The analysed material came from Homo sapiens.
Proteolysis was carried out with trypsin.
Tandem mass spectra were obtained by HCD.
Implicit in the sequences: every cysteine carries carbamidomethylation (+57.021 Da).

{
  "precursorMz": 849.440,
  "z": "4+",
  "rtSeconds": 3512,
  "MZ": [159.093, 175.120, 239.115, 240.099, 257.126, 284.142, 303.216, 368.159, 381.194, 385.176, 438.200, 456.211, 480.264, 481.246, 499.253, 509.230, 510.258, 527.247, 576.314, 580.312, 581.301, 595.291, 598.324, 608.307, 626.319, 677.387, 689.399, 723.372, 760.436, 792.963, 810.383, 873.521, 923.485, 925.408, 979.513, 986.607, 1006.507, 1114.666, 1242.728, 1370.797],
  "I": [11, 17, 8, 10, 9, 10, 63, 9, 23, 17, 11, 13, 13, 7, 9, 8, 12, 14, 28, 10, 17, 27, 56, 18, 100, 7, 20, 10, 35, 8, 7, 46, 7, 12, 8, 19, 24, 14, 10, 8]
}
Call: (ac)-KSEAAVPPWVDTNDEETIQQQILALSADKR, 0.90
Molecular formula: C147H236N40O52; Share of listed intensity explained: 47%; Bonds covered: 12 of 29; Protein: Synapse-associated protein 1 (SYAP1, Q96A49); Residues: 119-148; Species: Homo sapiens; Precursor neutral mass: 3393.731 Da
Explained peaks:
159.093	imm W
175.120	y1
303.216	y2
381.194	int PPW
480.264	int VPPW
576.314	y5
595.291	int PPWVD
677.387	y12-NH3++
689.399	y6
760.436	y7
792.963	y14++
873.521	y8
979.513	y17++
986.607	y9
1114.666	y10
1242.728	y11
1370.797	y12